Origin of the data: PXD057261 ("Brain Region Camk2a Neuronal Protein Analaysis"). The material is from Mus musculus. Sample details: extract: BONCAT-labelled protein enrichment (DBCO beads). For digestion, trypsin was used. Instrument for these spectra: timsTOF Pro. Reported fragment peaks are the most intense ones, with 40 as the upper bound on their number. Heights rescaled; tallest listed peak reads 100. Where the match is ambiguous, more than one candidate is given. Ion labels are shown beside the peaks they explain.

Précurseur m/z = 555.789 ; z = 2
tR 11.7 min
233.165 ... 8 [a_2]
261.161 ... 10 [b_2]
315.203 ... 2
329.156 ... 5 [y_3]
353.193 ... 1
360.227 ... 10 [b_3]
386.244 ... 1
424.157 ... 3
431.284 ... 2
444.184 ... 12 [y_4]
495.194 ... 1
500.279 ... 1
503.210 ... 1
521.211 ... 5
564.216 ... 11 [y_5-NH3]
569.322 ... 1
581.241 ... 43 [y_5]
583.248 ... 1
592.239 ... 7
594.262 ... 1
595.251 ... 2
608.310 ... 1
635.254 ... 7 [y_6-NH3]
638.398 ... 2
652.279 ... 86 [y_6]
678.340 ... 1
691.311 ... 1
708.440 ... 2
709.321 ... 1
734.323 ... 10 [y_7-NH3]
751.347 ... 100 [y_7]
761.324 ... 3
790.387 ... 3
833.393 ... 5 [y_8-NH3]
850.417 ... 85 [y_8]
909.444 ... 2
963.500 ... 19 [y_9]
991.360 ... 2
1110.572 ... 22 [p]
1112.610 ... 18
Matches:
- FLVVAHDD[Dehydrated]GR: fair
- FLVVAHD[Dehydrated]DGR: speculative
Same sequence; the site is what is uncertain.
Protein match: Fascin (Fscn1, Q61553)
Location: 91-100
Species: Mus musculus
Precursor neutral mass: 1109.563 Da